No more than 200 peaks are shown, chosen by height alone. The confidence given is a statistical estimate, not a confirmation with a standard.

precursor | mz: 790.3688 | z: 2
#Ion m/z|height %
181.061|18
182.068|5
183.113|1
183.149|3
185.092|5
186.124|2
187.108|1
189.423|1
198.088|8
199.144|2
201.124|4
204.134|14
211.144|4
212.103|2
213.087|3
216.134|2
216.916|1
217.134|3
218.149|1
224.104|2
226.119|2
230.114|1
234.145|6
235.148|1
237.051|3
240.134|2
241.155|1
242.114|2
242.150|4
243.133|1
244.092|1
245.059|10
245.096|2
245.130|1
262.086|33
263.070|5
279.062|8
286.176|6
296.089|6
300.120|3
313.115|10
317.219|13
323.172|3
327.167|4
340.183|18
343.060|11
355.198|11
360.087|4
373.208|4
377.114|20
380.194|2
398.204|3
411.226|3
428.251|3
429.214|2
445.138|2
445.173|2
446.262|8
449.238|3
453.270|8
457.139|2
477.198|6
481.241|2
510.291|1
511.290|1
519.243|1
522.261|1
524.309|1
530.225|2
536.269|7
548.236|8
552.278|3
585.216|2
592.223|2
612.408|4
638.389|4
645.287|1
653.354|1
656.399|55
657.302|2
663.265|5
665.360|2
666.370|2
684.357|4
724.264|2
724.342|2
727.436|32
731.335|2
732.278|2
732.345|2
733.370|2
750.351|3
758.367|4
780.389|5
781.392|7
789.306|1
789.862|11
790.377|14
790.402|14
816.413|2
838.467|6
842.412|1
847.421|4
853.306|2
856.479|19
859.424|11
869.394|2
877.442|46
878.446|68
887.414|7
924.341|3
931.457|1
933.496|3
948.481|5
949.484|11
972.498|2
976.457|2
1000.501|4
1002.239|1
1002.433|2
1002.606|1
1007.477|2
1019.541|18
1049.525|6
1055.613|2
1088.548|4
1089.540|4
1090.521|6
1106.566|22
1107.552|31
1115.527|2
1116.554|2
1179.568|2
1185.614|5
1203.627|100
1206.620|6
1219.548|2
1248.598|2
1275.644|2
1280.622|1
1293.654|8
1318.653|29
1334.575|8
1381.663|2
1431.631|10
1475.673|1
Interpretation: NM[Oxidation]DPSYEAPLELGK 99%
Modified residues: oxidation on M2 | Theoretical neutral mass: 1578.7236 Da | Error: -0.3 ppm | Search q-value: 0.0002 | Source protein: Acetyl-CoA carboxylase, mitochondrial (HFA1, P32874) | Species: Saccharomyces cerevisiae | Observed mass: 1578.723 Da | Residues whose order the peaks leave open: N1-M2, P9-L10, G13-K14
Fragment matches:
204.134: y2
317.219: y3
446.262: y4
656.399: y6
727.436: y7
856.479: y8
1019.541: y9
1106.566: y10
1203.627: y11
1318.653: y12
262.086: b2
377.114: b3
724.264: b6
853.306: b7
924.341: b8
186.124: y2-H2O
187.108: y2-NH3
428.251: y4-H2O
638.389: y6-H2O
838.467: y8-H2O
1185.614: y11-H2O
724.342: y13-H2O^2
198.088: b2-CH4SO
245.059: b2-NH3
313.115: b3-CH4SO
360.087: b3-NH3
457.139: b4-NH3
789.306: b7-CH4SO
758.367: parent-CH4SO^2
183.149: int PL-CO
185.092: int PS
211.144: int PL
213.087: int DP
243.133: int LE
263.070: int M[Oxidation]D
300.120: int DPS
411.226: int EAPL
453.270: int PLEL
477.198: int PSYE
510.291: int PLELG
548.236: int PSYEA
645.287: int PSYEAP

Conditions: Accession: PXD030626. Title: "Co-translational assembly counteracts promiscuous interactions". Sample origin: Saccharomyces cerevisiae. Recorded for this sample: material: affinity pull-down eluate. Proteins were subjected to digestion with trypsin. The mass spectrometer was Orbitrap Fusion Lumos. Fragments with a clear isotope pattern were recalculated as singly charged ions.